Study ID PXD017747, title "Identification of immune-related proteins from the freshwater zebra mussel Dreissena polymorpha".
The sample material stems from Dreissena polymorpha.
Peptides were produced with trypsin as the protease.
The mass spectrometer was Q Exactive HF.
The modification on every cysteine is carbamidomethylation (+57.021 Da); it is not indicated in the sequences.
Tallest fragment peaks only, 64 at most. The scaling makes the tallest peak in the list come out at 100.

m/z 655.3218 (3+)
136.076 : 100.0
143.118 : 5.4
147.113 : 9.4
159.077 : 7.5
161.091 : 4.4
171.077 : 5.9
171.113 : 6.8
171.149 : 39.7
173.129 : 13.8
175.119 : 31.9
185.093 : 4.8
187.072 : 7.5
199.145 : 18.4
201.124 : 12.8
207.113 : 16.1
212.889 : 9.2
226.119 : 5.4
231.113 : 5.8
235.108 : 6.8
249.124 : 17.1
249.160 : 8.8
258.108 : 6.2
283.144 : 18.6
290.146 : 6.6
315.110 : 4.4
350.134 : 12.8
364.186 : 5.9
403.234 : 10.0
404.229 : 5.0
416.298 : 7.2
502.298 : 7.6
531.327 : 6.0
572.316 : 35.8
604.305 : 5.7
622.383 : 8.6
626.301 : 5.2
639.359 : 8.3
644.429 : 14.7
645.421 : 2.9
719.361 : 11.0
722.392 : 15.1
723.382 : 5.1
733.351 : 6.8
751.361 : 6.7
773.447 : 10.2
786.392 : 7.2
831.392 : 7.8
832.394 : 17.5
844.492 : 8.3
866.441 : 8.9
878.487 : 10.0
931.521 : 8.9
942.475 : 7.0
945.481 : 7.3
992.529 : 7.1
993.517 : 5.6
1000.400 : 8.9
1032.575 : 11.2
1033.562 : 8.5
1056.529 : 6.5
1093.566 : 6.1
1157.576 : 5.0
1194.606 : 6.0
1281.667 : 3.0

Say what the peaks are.
136.076 (immonium Y), 171.149 (a2+), 175.119 (y1+), 199.145 (b2+), 258.108 (int ADA), 290.146 (y2+), 350.134 (int YAD), 403.234 (y3+), 502.298 (y4+), 639.359 (y5+), 722.392 (y6-CH4SO+), 786.392 (y6+), 878.487 (y8-CH4SO+), 942.475 (y8+), 992.529 (y9-CH4SO+), 1056.529 (y9+), 1157.576 (y10+)

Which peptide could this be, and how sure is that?
VVYADASTTNGVM[Oxidation]HVIDR - almost certain

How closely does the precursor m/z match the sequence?
Calc. m/z 655.3229, error -1.7 ppm.

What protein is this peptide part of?
FAS1 domain-containing protein (DPMN_120420, A0A9D4GN94), residues 290 to 307.